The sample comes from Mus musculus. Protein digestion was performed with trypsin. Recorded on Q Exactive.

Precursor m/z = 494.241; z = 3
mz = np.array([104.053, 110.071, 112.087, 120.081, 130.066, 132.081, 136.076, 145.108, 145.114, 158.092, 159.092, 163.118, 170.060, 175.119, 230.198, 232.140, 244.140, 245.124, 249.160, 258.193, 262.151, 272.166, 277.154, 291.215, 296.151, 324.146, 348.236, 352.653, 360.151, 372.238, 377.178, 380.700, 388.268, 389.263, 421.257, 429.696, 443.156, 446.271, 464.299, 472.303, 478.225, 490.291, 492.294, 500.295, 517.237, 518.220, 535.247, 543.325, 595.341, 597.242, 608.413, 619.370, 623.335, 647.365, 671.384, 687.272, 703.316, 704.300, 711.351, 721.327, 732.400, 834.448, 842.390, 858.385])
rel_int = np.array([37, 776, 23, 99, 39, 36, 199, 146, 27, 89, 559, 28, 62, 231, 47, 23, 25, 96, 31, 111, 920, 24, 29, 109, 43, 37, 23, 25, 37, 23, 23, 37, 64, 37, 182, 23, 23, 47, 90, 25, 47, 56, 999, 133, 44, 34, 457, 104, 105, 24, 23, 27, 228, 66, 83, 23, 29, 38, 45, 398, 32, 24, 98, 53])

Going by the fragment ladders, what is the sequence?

The neutral mass is 1479.701 Da for the 3+ precursor at m/z 494.241.

y series (read from the C-terminus; start 19.018, water plus a proton):
y1 175.119: +156.101 = R
y2 262.151: +87.032 = S
y3 377.178: +115.027 = D
y4 478.225: +101.047 = T
y5 535.247: +57.022 = G
y6 721.327: +186.080 = W
y7 858.385: +137.058 = H
Gap between the last y ion and the whole peptide (MH+): 622.32 = a gap, not read here

b ladder from the N-terminus, baseline proton = 1.007:
b1 258.193: +257.186 = L/I with the terminal +144.10
b2 421.257: +163.064 = Y
b3 492.294: +71.037 = A
b4 623.335: +131.041 = M

The matched sequence, (itraq4)-IYAMHWGTDSR, has a theoretical mass of 1479.705 Da. Caveat: nothing in these steps tells L from I.

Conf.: 0.99
Assigned peaks: 104.053 immonium M | 110.071 immonium H | 112.087 immonium R-NH3 | 136.076 immonium Y | 145.108 whole tag | 158.092 y1-NH3 | 159.092 immonium W | 175.119 y1 | 230.198 a1 | 244.140 y2-H2O | 245.124 y2-NH3 | 258.193 b1 | 262.151 y2 | 296.151 int(HW-CO) | 324.146 int(HW) | 352.653 y6-NH3 2+ | 360.151 y3-NH3 | 377.178 y3 | 380.700 b5 2+ | 421.257 b2 | 429.696 y7 2+ | 464.299 a3 | 478.225 y4 | 492.294 b3 | 517.237 y5-H2O | 518.220 y5-NH3 | 535.247 y5 | 595.341 a4 | 623.335 b4 | 703.316 y6-H2O | 704.300 y6-NH3 | 721.327 y6 | 858.385 y7